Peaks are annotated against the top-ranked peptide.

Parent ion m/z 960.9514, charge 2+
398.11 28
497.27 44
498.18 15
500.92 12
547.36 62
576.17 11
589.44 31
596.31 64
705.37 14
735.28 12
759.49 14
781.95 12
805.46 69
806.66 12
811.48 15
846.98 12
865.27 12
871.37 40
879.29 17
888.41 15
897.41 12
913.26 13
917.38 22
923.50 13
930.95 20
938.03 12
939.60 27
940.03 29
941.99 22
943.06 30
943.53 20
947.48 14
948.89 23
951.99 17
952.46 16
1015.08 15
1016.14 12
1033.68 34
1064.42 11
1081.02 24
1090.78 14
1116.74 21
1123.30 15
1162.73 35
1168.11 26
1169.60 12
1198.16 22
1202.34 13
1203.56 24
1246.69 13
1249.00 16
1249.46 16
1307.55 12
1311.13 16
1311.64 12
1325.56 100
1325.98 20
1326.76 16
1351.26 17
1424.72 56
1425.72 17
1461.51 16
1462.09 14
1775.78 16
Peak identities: 589.44 (y5) | 805.46 (y7) | 1033.68 (y9) | 1162.73 (y10) | 1325.56 (y11) | 1424.72 (y12) | 398.11 (b4) | 497.27 (b5) | 596.31 (b6) | 759.49 (b7) | 888.41 (b8) | 1116.74 (b10) | 1203.56 (b11) | 1461.51 (b13) | 1307.55 (y11-H2O) | 871.37 (b8-NH3) | 951.99 (p-H2O(2+)) | 498.18 (b5 13C) | 806.66 (y7 13C) | 1425.72 (y12 13C)
Potential peptides: {"[Gln->pyro-Glu]-QQSAVVYEDLSEEELAK": "99%"}
Mods: cyclisation to pyroglutamate on the N-terminus
Elemental formula: C83H129N19O33
Protein's organism: Prymnesium parvum
Neutral mass: 1919.888 Da
Stretches of unproven order: Q1-A4, D9-L10, E14-K17

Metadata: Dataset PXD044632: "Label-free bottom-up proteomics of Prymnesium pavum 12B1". Sampled organism(s): Prymnesium parvum. Sample conditions: strain: 12B1; material: lyophilized cell pellet; extract: tryptic peptides (urea/SDS lysate). Protein cleavage by trypsin. Spectra were recorded on Orbitrap Fusion using CID fragmentation. Low-resolution MS/MS; allow 0.5 m/z on fragment masses.